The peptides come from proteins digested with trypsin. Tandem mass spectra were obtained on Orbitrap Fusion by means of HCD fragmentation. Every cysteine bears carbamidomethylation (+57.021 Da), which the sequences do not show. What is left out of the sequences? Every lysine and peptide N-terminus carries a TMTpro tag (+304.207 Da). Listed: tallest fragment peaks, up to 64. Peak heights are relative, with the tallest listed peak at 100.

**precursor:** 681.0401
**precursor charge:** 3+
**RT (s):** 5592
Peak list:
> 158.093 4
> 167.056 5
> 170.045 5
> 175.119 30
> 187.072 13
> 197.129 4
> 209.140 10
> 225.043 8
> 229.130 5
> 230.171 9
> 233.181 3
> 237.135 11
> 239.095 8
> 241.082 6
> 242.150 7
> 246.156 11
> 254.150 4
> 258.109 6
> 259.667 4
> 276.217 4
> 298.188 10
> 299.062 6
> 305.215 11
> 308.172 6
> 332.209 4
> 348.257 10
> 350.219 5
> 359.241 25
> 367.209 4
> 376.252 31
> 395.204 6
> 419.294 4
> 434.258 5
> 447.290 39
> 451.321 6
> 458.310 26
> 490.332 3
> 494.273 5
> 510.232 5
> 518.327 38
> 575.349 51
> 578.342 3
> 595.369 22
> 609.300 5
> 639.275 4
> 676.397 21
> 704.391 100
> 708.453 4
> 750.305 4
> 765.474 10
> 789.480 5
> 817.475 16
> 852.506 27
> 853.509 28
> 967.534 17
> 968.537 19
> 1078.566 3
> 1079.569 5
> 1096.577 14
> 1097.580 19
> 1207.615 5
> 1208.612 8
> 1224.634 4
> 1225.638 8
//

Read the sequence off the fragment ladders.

Given a precursor m/z of 681.0401 and a charge of 3+, the neutral mass equals 2040.098 Da.

Stepping through the y ions from the C-terminus, beginning from water plus a proton (19.018):
y1 175.119: +156.101 = R
y2 246.156: +71.037 = A
y3 359.241: +113.085 = L/I
y4 458.310: +99.069 = V
y5 595.369: +137.059 = H
y6 708.453: +113.084 = L/I
y7 765.474: +57.021 = G
y8 852.506: +87.032 = S
y9 967.534: +115.028 = D
y10 1096.577: +129.043 = E
y11 1224.634: +128.057 = Q
From the last y ion to the whole peptide (MH+): 816.47 = an unassigned stretch

b series, N-terminal end first, starting from the mass of a proton (1.007):
b1 376.252: +375.245 = A with the terminal +304.21
b2 447.290: +71.038 = A
b3 518.327: +71.037 = A
b4 575.349: +57.022 = G
b5 704.391: +129.042 = E
b6 817.475: +113.084 = L/I

The sequence assigned to this spectrum is AAAGELQEDSGLHVLAR, and its computed mass is 2040.092 Da. Telling L from I takes more than these masses.

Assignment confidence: 0.99
Assignments: 158.093 -> y1-NH3, 175.119 -> y1, 187.072 -> int GE, 209.140 -> int HV-CO, 229.130 -> y2-NH3, 237.135 -> int HV, 242.150 -> int LQ, 246.156 -> y2, 258.109 -> int QE, 298.188 -> y5²⁺, 305.215 -> tag ion, 308.172 -> int GLH, 348.257 -> a1, 350.219 -> int LHV, 359.241 -> y3, 376.252 -> b1, 395.204 -> int SGLH, 419.294 -> a2, 447.290 -> b2, 458.310 -> y4, 490.332 -> a3, 518.327 -> b3, 575.349 -> b4, 578.342 -> y5-NH3, 595.369 -> y5, 676.397 -> a5, 704.391 -> b5, 708.453 -> y6, 765.474 -> y7, 789.480 -> a6, 817.475 -> b6, 852.506 -> y8, 853.509 -> y8 13C, 967.534 -> y9, 968.537 -> y9 13C, 1078.566 -> y10-H2O, 1096.577 -> y10, 1097.580 -> y10 13C, 1207.615 -> y11-NH3, 1224.634 -> y11